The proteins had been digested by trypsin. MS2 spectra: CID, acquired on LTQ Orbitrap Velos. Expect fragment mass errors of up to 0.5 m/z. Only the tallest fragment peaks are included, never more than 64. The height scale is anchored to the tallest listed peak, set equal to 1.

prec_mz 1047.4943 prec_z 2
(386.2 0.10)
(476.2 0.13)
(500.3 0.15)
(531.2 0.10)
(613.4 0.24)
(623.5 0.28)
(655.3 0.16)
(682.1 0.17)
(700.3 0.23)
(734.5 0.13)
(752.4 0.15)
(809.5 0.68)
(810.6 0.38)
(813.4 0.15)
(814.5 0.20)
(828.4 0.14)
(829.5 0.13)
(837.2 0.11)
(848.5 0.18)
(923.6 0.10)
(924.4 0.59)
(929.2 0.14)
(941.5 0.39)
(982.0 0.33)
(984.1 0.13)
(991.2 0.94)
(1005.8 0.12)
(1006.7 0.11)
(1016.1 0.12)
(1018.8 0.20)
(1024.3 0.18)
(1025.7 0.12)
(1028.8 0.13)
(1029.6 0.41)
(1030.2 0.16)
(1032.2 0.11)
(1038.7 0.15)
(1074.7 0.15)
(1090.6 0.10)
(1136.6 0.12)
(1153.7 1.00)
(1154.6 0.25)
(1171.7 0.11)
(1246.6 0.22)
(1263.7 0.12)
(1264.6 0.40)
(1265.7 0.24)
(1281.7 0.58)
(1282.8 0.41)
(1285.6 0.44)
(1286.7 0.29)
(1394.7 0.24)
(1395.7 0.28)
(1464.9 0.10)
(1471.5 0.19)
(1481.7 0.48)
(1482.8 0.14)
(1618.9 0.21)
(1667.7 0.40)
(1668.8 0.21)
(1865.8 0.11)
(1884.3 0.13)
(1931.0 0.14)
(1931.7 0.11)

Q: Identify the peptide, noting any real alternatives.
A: IPSEGESIQTQDGEFTVEK (near certain, 99%)

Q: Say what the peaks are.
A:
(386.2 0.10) ?
(476.2 0.13) y4
(500.3 0.15) ?
(531.2 0.10) ?
(613.4 0.24) b6
(623.5 0.28) y5
(655.3 0.16) ?
(682.1 0.17) ?
(700.3 0.23) b7
(734.5 0.13) y6-H2O
(752.4 0.15) y6
(809.5 0.68) y7
(810.6 0.38) y7 isotope
(813.4 0.15) b8
(814.5 0.20) ?
(828.4 0.14) ?
(829.5 0.13) ?
(837.2 0.11) ?
(848.5 0.18) ?
(923.6 0.10) b9-H2O
(924.4 0.59) y8
(929.2 0.14) ?
(941.5 0.39) b9
(982.0 0.33) y18-H2O(2+)
(984.1 0.13) ?
(991.2 0.94) y18(2+)
(1005.8 0.12) ?
(1006.7 0.11) ?
(1016.1 0.12) ?
(1018.8 0.20) ?
(1024.3 0.18) ?
(1025.7 0.12) ?
(1028.8 0.13) ?
(1029.6 0.41) ?
(1030.2 0.16) ?
(1032.2 0.11) ?
(1038.7 0.15) prec-H2O(2+)
(1074.7 0.15) ?
(1090.6 0.10) ?
(1136.6 0.12) y10-NH3
(1153.7 1.00) y10
(1154.6 0.25) y10 isotope
(1171.7 0.11) ?
(1246.6 0.22) ?
(1263.7 0.12) y11-H2O
(1264.6 0.40) ?
(1265.7 0.24) ?
(1281.7 0.58) y11
(1282.8 0.41) y11 isotope
(1285.6 0.44) b12
(1286.7 0.29) b12 isotope
(1394.7 0.24) y12
(1395.7 0.28) ?
(1464.9 0.10) ?
(1471.5 0.19) b14
(1481.7 0.48) y13
(1482.8 0.14) y13 isotope
(1618.9 0.21) b15
(1667.7 0.40) y15
(1668.8 0.21) y15 isotope
(1865.8 0.11) ?
(1884.3 0.13) ?
(1931.0 0.14) b18-NH3
(1931.7 0.11) ?

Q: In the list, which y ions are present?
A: y4, y5, y6, y7, y8, y10, y11, y12, y13, y15 and y18.